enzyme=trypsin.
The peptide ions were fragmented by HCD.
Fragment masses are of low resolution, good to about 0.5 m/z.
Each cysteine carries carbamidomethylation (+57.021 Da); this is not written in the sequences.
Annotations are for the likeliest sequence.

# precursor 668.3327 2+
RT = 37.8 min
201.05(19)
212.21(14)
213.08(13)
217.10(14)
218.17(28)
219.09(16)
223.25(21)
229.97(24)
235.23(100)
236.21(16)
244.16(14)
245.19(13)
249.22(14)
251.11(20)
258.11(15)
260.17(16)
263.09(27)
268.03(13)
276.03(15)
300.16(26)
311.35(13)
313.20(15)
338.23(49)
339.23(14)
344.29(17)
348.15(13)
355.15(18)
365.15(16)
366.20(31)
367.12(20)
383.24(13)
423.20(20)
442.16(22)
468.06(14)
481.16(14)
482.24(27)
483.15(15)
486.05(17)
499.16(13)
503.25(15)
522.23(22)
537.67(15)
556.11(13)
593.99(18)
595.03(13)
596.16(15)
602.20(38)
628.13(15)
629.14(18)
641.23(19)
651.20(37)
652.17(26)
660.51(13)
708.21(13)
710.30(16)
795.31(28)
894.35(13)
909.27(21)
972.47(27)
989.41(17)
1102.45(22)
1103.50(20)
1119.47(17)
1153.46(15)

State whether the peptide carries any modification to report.
Modifications to report: none.

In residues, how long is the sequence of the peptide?
Residues: 11.

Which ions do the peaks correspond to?
mz,ion
235.23,a2
218.17,y2
263.09,b2
423.20,y7++
365.15,y3
628.13,b5
348.15,a3 or y3-NH3
708.21,y6

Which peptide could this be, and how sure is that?
VYLDHIDDFKA, 98%